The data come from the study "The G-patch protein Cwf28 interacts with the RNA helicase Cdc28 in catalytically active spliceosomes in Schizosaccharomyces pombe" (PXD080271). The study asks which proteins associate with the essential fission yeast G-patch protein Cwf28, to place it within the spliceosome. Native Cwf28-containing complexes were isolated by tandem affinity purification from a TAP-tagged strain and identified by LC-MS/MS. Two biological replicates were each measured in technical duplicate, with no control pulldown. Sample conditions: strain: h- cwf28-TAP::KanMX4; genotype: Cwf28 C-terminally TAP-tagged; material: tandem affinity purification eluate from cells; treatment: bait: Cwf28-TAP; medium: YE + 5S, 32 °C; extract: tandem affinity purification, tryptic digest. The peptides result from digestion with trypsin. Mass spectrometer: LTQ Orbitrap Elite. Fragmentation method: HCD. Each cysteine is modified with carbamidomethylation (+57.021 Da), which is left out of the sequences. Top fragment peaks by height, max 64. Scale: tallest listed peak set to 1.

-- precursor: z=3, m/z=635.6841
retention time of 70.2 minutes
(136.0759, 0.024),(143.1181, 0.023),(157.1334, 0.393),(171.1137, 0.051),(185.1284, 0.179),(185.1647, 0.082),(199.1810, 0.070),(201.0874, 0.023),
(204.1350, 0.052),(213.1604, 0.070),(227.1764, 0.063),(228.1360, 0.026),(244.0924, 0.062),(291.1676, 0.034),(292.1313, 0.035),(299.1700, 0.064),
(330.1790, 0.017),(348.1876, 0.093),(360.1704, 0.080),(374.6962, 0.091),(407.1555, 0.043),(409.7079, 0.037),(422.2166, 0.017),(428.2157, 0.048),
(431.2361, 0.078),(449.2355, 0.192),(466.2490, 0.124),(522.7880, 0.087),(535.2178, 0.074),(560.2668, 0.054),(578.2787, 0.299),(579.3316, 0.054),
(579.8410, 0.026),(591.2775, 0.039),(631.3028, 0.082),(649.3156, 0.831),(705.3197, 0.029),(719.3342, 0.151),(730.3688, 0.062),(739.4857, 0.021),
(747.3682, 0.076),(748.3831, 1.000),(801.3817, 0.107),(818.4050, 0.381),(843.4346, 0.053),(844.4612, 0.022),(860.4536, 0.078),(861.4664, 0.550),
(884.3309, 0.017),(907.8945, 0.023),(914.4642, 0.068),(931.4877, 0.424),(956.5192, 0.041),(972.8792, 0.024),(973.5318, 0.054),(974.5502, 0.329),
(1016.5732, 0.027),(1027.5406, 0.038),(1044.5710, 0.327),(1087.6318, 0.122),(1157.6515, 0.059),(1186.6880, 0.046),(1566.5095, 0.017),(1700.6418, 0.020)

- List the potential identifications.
  AINEYQVLLIVAETGSGK (firm)

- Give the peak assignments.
    136.0759 imm(Y)
  143.1181 VA-CO internal
  157.1334 a2
  171.1137 VA internal
  185.1284 b2
  185.1647 VL-CO internal
  199.1810 LL-CO internal
  201.0874 AE internal
  204.1350 y2
  213.1604 VL internal
  227.1764 LL internal
  228.1360 IN internal
  244.0924 NE internal
  291.1676 y3
  292.1313 YQ internal
  299.1700 b3
  330.1790 y4-H2O
  348.1876 y4
  374.6962 y8^2+
  407.1555 NEY internal
  428.2157 b4
  431.2361 y9^2+
  449.2355 y5
  535.2178 NEYQ internal
  560.2668 y6-H2O
  578.2787 y6
  591.2775 b5
  631.3028 y7-H2O
  649.3156 y7
  719.3342 b6
  730.3688 y8-H2O
  748.3831 y8
  801.3817 b7-NH3
  818.4050 b7
  861.4664 y9
  914.4642 b8-NH3
  931.4877 b8
  974.5502 y10
  1016.5732 a9
  1027.5406 b9-NH3
  1044.5710 b9
  1087.6318 y11
  1157.6515 b10

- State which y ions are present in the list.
  y2, y3, y4, y5, y6, y7, y8, y9, y10 and y11.

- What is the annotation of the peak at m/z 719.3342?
  You are looking at b6 at m/z 719.3342, which corresponds to the first 6 residues (AINEYQ), charge 1+.

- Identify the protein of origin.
  Pre-mRNA-splicing factor ATP-dependent RNA helicase-like protein cdc28 (cdc28, Q10752), residues 430 to 447.

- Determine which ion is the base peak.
  mz=748.3831; ion=y8; description=the last 8 residues (VAETGSGK), charge 1+